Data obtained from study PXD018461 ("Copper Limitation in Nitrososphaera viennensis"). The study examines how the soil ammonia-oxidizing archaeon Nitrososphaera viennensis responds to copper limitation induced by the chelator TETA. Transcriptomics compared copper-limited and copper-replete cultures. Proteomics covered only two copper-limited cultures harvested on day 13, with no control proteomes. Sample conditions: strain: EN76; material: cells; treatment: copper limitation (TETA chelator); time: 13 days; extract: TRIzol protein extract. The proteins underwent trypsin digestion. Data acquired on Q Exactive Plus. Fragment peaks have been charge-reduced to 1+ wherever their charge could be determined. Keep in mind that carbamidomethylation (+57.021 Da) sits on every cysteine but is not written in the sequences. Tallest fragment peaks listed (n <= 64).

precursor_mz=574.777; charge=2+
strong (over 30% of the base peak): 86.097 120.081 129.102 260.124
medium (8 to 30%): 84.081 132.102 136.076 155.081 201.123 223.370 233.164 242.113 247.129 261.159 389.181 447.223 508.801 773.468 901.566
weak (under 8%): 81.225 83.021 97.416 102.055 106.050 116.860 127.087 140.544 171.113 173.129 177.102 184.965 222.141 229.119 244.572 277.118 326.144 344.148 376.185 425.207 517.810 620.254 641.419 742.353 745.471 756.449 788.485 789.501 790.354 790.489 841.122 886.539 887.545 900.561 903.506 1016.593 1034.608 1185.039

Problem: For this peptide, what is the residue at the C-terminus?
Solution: S, serine.

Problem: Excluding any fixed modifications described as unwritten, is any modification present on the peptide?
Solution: None.

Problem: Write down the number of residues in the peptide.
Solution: Peptide length = 11 residues.

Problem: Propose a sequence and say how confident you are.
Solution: VAFEVEDVPGS
Probability: 99%

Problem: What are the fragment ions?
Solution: 106.050 is y1; 260.124 is y3; 171.113 is b2; 447.223 is b4; 790.354 is b7; 242.113 is y3-H2O; 376.185 is internal FEV; 102.055 is Imm-E; 120.081 is Imm-F

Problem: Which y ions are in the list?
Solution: y1 and y3.